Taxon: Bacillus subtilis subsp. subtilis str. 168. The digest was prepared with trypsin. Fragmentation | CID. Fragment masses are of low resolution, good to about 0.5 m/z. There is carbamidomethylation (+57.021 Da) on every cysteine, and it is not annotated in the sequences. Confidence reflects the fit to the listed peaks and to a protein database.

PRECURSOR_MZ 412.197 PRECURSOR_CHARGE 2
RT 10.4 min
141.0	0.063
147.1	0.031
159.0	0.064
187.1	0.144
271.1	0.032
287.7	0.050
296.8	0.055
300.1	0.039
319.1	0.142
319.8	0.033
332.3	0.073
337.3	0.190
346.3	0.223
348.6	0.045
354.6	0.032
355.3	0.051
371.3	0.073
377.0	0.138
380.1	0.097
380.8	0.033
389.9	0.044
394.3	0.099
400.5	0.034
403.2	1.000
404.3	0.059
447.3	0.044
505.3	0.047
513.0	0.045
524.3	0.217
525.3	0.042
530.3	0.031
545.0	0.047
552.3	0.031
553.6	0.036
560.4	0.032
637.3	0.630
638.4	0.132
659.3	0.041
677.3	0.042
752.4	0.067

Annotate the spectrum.
147.1 = y1, 159.0 = a2, 187.1 = b2, 300.1 = b3, 319.1 = y5++, 377.0 = y3 or y6++, 403.2 = precursor-H2O++, 447.3 = b4, 524.3 = y4, 525.3 = y4 M+1, 637.3 = y5, 638.4 = y5 M+1, 659.3 = b6-H2O, 677.3 = b6, 752.4 = y6

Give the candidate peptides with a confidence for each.
ADLM[Oxidation]TEK, near certain, 99%